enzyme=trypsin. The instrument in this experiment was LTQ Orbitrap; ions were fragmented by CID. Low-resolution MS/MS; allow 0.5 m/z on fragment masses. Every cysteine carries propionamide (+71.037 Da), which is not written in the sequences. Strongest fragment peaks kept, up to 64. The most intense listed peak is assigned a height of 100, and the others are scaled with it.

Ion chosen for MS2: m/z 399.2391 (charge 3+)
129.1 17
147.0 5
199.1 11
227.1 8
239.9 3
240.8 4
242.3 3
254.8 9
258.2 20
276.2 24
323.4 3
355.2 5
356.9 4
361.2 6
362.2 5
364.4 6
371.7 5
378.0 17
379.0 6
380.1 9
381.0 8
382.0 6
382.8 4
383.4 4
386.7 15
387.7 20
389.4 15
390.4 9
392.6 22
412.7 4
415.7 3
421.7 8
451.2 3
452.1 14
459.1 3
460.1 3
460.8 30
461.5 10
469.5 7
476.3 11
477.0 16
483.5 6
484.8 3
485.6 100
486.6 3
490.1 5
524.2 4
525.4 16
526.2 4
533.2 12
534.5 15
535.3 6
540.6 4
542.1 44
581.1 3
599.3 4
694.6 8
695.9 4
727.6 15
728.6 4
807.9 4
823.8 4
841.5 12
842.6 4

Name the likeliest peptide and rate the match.
LLKNPPKEEK
Confidence in the match: firm
Alternative assignments: -

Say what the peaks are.
147.0,y1
276.2,y2
727.6,y6
364.4,y6^2
841.5,y7
485.6,y8^2
542.1,y9^2
227.1,b2
469.5,b4
460.8,b8^2
525.4,b9^2
129.1,y1-H2O
476.3,y8-H2O^2
199.1,a2
533.2,y4 or y9-H2O^2
728.6,y6 isotope
842.6,y7 isotope

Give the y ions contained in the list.
y1, y2, y6, y7, y8 and y9.

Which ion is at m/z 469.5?
m/z 469.5 is due to b4, that is, the first 4 residues (LLKN), charge 1+.

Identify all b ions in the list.
b2, b4, b8 and b9.